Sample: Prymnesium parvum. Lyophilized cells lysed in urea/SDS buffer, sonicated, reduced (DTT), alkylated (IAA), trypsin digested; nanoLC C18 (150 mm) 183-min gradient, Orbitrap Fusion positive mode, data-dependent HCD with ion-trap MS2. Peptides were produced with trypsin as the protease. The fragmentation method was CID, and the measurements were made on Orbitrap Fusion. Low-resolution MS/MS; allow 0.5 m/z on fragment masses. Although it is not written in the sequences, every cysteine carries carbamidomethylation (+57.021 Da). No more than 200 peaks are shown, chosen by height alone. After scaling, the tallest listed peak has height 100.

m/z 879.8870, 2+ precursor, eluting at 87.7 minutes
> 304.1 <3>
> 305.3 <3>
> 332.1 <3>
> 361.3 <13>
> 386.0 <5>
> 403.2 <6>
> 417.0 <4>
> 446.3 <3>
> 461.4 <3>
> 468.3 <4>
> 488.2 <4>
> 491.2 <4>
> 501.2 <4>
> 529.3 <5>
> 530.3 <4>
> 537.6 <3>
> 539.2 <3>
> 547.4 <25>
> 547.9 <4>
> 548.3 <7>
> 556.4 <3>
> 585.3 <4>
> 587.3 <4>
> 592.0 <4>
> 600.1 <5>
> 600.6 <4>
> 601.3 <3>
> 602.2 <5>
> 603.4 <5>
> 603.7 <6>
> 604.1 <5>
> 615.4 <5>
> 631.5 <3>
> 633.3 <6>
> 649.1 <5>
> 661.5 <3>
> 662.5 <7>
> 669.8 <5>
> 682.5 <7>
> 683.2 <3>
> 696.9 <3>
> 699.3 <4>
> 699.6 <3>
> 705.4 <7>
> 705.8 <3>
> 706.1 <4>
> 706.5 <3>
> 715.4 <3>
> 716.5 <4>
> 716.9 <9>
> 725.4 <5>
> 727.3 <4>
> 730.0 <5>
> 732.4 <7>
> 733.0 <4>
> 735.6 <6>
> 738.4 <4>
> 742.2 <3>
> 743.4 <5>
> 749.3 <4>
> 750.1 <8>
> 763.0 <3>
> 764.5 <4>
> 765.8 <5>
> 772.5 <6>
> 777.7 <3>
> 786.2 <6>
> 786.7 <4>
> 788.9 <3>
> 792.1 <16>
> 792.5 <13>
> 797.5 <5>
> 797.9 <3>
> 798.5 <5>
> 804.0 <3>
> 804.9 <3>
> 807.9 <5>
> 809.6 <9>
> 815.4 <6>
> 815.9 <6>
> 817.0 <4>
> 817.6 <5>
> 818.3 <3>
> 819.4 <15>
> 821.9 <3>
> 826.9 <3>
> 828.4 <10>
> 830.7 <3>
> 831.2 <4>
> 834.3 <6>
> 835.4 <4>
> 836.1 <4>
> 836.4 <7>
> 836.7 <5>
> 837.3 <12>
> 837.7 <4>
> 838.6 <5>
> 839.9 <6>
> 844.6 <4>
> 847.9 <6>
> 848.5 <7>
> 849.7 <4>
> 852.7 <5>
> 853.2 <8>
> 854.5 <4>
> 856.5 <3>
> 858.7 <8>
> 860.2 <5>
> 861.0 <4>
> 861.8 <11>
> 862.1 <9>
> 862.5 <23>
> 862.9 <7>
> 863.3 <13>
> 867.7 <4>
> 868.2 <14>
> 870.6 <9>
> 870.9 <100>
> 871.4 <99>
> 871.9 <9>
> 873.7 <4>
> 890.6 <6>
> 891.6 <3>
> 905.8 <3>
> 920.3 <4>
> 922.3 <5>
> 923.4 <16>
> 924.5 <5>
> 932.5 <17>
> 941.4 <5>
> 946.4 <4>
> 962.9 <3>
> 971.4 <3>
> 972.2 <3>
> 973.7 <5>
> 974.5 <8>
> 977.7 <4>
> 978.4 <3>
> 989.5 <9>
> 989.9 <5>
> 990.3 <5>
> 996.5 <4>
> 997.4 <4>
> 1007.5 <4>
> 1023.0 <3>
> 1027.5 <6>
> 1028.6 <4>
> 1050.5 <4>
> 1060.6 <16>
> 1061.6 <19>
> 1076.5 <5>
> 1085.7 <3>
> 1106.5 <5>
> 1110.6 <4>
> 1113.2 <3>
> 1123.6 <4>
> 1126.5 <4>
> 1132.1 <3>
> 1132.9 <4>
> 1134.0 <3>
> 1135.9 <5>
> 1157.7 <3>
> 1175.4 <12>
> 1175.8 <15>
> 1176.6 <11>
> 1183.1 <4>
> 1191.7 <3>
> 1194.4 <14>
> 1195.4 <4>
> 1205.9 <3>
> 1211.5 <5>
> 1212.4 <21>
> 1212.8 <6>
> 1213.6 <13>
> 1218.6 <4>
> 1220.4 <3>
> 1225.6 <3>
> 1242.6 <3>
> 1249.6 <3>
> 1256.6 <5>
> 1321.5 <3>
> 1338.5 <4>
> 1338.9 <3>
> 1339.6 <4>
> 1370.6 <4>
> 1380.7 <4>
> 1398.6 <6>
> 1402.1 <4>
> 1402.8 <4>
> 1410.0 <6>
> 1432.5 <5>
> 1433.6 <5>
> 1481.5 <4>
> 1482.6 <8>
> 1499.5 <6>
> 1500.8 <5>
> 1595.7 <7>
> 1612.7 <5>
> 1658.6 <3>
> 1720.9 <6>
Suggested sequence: EGYAYDHNFDWTLK, 99%
Calculated monoisotopic mass: 1757.7686 Da
Bond coverage: 7 of 13
Observed mass: 1757.759 Da
Order taken from the database: E1-Y5, F9-D10, L13-K14
Interpreted peaks: 870.9 prec-H2O 2+, 547.4 y_4, 1212.4 b_10, 932.5 b_8-H2O, 1060.6 y_8, 923.4 y_7, 1175.8 y_9, 1194.4 b_10-H2O, 361.3 y_3, 792.5 y_6-NH3, 1176.6 y_9 iso1, 809.6 y_6, 1482.6 b_12-NH3, 1595.7 b_13-NH3, 836.4 b_7, 1499.5 b_12, 1398.6 b_11, 403.2 b_4-H2O, 924.5 y_7 iso1, 699.3 b_6